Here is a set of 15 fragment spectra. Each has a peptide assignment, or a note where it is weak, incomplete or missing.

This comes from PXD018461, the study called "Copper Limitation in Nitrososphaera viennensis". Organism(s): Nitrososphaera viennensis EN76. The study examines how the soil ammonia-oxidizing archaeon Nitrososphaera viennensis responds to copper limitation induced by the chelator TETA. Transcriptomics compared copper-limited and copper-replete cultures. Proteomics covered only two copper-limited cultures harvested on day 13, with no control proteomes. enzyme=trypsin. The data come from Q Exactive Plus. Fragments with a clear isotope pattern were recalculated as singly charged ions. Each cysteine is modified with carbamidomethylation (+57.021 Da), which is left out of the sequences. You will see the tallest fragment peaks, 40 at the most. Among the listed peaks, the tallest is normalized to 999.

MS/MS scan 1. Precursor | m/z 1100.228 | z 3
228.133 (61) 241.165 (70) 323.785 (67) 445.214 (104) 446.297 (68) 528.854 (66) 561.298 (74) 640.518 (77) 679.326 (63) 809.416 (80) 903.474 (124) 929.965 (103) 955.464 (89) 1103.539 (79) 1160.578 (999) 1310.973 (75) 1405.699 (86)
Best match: QVSFVFTPGNIAAGQYTLMLGAENDEVSVLK, 0.90
Calculated monoisotopic mass: 3297.6591 Da | Species: Nitrososphaera viennensis
Marked peaks:
228.13  b2
445.21  b4-NH3
446.30  y4
561.30  b5
809.42  b7
903.47  y8
955.46  y17 2+
1103.54  y10
1160.58  y11

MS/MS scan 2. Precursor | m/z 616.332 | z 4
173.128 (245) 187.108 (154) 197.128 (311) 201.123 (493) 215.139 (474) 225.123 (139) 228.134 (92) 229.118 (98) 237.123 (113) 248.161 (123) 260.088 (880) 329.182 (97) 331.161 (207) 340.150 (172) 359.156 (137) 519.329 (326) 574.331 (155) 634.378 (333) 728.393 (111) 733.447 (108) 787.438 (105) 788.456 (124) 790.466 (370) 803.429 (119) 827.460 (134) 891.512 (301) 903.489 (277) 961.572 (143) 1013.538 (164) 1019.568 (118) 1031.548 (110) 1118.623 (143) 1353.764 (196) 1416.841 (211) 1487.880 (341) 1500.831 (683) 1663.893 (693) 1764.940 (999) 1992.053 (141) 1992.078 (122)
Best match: ELDLGGITYFESKGRGEIPRPK, 0.60
Marked peaks:
215.14  a2
225.12  b2-H2O
228.13  LGG internal
329.18  GGIT internal
340.15  b3-H2O
1353.76  y12
1500.83  y13
1663.89  y14
1764.94  y15
1992.08  y18

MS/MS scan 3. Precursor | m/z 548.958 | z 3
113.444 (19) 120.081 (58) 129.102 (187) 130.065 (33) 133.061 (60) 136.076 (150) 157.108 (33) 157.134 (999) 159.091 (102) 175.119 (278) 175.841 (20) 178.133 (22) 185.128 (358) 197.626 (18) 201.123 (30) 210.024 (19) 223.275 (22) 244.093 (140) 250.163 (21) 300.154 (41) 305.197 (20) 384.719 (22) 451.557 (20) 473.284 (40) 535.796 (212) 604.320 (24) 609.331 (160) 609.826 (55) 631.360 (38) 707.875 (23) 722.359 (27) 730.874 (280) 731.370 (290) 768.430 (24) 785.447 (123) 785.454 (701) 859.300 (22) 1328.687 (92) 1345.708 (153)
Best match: ALDQFGIDHGLFRR, 0.90
Calculated monoisotopic mass: 1643.8532 Da | Species: Nitrososphaera viennensis
Marked peaks:
120.08  imm. F
157.11  y1-H2O
157.13  a2
175.12  y1
185.13  b2
244.09  DQ internal
300.15  b3
384.72  y6-NH3 2+
535.80  y9 2+
609.33  y10 2+
722.36  y12-NH3 2+
730.87  y12 2+
731.37  y12 2+ iso1
768.43  y6-NH3
785.45  y6
1328.69  y11-NH3
1345.71  y11

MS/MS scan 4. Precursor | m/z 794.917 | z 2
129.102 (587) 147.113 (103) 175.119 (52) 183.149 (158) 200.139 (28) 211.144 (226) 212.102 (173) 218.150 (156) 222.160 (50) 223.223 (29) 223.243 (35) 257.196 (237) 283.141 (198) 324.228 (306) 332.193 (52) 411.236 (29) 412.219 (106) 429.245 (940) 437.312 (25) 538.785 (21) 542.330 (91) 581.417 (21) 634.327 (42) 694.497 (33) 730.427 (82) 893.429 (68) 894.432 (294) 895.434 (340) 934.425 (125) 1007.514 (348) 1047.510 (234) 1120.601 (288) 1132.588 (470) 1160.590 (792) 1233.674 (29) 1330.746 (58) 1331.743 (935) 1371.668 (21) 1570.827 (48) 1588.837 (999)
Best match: CQADRGFVIIPNAK, 0.90
Calculated monoisotopic mass: 1587.8191 Da | Species: Nitrososphaera viennensis
Marked peaks:
129.10  y1-H2O
147.11  y1
200.14  y2-H2O
218.15  y2
283.14  PNA internal
324.23  IIP internal
332.19  y3
411.24  y4-H2O
412.22  y4-NH3
429.25  y4
542.33  y5
934.43  b8
1047.51  b9
1132.59  a10
1160.59  b10
1588.84  parent

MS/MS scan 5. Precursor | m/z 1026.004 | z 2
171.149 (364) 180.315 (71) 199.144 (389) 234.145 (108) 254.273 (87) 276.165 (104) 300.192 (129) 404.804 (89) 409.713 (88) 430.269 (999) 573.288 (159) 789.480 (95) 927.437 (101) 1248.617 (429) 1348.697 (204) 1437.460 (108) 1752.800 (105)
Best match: VVTSGEMVSEDEMVKPVSK, 0.90
Calculated monoisotopic mass: 2049.9962 Da | Species: Nitrososphaera viennensis
Marked peaks:
171.15  a2
199.14  b2
234.15  y2
300.19  b3
430.27  y4
573.29  b6
1248.62  y11

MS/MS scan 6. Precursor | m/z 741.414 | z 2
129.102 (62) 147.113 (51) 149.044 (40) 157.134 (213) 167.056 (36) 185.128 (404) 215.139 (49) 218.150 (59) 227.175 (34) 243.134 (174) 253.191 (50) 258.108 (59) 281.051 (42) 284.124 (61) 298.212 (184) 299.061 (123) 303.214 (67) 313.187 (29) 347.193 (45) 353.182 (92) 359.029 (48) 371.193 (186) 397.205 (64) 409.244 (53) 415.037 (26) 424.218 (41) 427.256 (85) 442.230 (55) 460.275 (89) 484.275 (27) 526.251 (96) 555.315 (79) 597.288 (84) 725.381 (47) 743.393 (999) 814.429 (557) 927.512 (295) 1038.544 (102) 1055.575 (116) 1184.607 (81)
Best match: ALLEQLAPGELEAK, 0.99
Calculated monoisotopic mass: 1480.8137 Da | Species: Nitrososphaera viennensis
Marked peaks:
129.10  y1-H2O
147.11  y1
157.13  a2
185.13  b2
215.14  LE-CO internal
218.15  y2
227.18  LL internal
243.13  LE internal
258.11  EQ internal
284.12  PGE internal
298.21  b3
313.19  QLA internal
347.19  y3
353.18  LEQ-H2O internal
371.19  LEQ internal
397.21  PGEL internal
409.24  b4-H2O
427.26  b4
442.23  EQLA internal
460.28  y4
484.28  LLEQ internal
526.25  PGELE internal
555.32  b5
597.29  PGELEA internal
725.38  y7-H2O
743.39  y7
814.43  y8
927.51  y9
1038.54  y10-NH3
1055.58  y10
1184.61  y11

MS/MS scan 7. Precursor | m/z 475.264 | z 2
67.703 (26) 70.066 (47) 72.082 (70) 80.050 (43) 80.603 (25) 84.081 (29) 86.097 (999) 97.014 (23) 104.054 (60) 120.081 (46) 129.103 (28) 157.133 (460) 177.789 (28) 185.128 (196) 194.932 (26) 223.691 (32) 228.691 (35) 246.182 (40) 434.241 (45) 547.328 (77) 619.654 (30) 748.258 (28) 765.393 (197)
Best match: LASMLGMVK, 0.99
Calculated monoisotopic mass: 948.5136 Da | Species: Nitrososphaera viennensis
Marked peaks:
72.08  imm. V
84.08  imm. K-NH3
86.10  imm. L/I
104.05  imm. M
129.10  y1-H2O
157.13  a2
185.13  b2
246.18  y2
434.24  y4
547.33  y5
765.39  y7

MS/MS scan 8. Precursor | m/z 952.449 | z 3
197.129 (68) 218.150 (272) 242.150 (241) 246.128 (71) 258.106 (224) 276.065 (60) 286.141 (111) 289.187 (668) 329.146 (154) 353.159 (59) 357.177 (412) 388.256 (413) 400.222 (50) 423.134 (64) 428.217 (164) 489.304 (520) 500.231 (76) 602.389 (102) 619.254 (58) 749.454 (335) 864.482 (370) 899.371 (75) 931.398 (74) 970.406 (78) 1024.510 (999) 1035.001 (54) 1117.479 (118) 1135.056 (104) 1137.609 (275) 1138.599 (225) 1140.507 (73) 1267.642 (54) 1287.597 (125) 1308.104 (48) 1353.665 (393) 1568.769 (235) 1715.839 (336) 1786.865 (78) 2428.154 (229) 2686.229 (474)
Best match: AVADACTVSGHAFSQSELCDFLTVAAK, 0.99
Calculated monoisotopic mass: 2854.3266 Da | Species: Nitrososphaera viennensis
Marked peaks:
218.15  y2
242.15  b3
258.11  ADA internal
276.07  CD internal
286.14  VAD internal
289.19  y3
353.16  SGHA internal
357.18  b4
388.26  y4
400.22  a5
423.13  CDF internal
428.22  b5
489.30  y5
602.39  y6
749.45  y7
864.48  y8
1024.51  y9
1137.61  y10
1140.51  b12
1287.60  b13
1353.67  y12
1568.77  y14
1715.84  y15
1786.87  y16
2428.15  y22

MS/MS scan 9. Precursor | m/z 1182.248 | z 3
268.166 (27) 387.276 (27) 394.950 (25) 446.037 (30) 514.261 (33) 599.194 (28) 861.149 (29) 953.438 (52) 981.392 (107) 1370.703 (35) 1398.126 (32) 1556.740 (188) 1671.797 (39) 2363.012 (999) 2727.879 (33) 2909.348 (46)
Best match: KGRTEEALDALNAYLEVDPEAEDADDVLDVIR, 0.60
Marked peaks:
387.28  y3
1556.74  y14
1671.80  y15

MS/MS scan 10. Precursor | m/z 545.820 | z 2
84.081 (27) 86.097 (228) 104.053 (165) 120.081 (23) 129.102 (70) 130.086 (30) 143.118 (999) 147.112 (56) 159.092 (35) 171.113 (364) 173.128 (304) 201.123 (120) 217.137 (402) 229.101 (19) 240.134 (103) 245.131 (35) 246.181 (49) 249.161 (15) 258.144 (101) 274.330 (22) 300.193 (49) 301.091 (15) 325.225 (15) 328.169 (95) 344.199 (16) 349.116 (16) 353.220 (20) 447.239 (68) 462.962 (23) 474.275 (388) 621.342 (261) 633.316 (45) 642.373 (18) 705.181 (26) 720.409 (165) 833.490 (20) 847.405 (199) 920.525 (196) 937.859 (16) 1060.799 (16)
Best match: AVSLVFPMVK, 0.99
Calculated monoisotopic mass: 1089.6256 Da | Species: Nitrososphaera viennensis
Marked peaks:
84.08  imm. K-NH3
86.10  imm. L/I
104.05  imm. M
120.08  imm. F
129.10  y1-H2O
130.09  y1-NH3
143.12  a2
147.11  y1
171.11  b2
173.13  SL-CO internal
201.12  SL internal
229.10  PM internal
240.13  b3-H2O
246.18  y2
258.14  b3
300.19  VSL internal
328.17  PMV internal
344.20  VFP internal
353.22  b4-H2O
474.28  y4
621.34  y5
720.41  y6
833.49  y7
920.53  y8

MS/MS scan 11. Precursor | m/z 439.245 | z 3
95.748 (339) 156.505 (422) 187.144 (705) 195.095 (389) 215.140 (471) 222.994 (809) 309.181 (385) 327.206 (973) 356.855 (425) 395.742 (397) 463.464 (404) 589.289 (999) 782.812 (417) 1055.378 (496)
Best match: TLSALGLADDLAR, 0.60
Marked peaks:
187.14  a2
215.14  b2
589.29  y5

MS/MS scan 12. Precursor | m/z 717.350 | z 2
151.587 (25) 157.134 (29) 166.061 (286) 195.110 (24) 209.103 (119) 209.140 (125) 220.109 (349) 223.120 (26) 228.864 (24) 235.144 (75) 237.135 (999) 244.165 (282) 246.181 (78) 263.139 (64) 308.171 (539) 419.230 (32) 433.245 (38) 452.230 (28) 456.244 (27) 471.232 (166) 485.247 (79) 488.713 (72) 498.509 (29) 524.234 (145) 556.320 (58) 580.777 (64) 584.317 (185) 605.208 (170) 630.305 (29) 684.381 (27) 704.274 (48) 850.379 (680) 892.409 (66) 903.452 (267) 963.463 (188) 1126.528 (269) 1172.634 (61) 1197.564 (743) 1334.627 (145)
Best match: VHAYLPTCMDVK, 0.99
Calculated monoisotopic mass: 1432.6843 Da | Species: Nitrososphaera viennensis
Marked peaks:
209.10  HA internal
209.14  a2
237.14  b2
246.18  y2
308.17  b3
471.23  b4
485.25  HAYL internal
556.32  a5
584.32  b5
605.21  PTCMD internal
704.27  PTCMDV internal
850.38  y7
963.46  y8
1126.53  y9
1197.56  y10
1334.63  y11

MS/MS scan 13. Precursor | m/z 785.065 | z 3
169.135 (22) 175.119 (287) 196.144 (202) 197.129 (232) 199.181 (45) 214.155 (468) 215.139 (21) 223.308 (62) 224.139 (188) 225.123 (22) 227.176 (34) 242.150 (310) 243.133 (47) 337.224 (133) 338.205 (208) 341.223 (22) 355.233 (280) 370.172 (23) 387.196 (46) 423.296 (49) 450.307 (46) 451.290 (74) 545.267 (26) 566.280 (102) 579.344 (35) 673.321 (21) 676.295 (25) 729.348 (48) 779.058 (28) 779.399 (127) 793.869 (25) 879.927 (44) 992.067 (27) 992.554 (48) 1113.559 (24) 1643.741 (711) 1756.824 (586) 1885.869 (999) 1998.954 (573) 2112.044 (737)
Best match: QLLIELGENPDREGLMGTPDR, 0.99
Calculated monoisotopic mass: 2352.1744 Da | Species: Nitrososphaera viennensis
Marked peaks:
175.12  y1
199.18  LL-CO internal
214.16  a2
215.14  IE-CO internal
224.14  b2-H2O
225.12  b2-NH3
227.18  LL internal
242.15  b2
243.13  IE internal
337.22  b3-H2O
338.21  b3-NH3
355.23  b3
370.17  y3-NH3
387.20  y3
450.31  b4-H2O
451.29  b4-NH3
545.27  y5
566.28  y10 2+
579.34  b5-H2O
729.35  y13 2+
779.06  parent-H2O 3+
793.87  y14 2+
1643.74  y15
1756.82  y16
1885.87  y17
1998.95  y18
2112.04  y19

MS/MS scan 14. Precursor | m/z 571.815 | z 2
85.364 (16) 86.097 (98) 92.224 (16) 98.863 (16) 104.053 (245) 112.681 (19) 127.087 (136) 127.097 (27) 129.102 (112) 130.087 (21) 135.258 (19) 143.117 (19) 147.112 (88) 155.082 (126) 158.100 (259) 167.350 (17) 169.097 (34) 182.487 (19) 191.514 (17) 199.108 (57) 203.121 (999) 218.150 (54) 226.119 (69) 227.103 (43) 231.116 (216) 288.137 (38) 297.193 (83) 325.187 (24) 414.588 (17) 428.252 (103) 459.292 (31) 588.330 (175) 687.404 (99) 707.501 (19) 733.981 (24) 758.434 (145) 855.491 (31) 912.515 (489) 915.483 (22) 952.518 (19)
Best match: MVGPAVEQIAK, 0.99
Calculated monoisotopic mass: 1141.6165 Da | Species: Nitrososphaera viennensis
Marked peaks:
86.10  imm. L/I
104.05  imm. M
127.09  GP-CO internal
129.10  y1-H2O
130.09  y1-NH3
147.11  y1
155.08  GP internal
169.10  PA internal
203.12  a2
218.15  y2
226.12  GPA internal
231.12  b2
288.14  b3
325.19  VGPA internal
428.25  y8 2+
459.29  y4
588.33  y5
687.40  y6
758.43  y7
855.49  y8
912.52  y9

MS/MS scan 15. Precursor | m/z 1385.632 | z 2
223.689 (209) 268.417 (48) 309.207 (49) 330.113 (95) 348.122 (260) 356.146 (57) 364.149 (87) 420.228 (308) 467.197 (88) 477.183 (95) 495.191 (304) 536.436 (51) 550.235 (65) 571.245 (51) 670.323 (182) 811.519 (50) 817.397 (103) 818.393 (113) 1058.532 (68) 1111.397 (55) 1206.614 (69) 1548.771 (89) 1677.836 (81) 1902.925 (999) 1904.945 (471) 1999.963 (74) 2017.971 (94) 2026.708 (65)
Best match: MSEFMQNPEEVDKFLQFSYCIK, 0.90
Calculated monoisotopic mass: 2769.2488 Da | Species: Nitrososphaera viennensis
Marked peaks:
330.11  b3-H2O
348.12  b3
356.15  PEE internal
364.15  SEF internal
420.23  y3
467.20  a4
477.18  b4-H2O
495.19  b4
670.32  y5
817.40  y6
1058.53  y8
1902.93  y15
1999.96  y16-NH3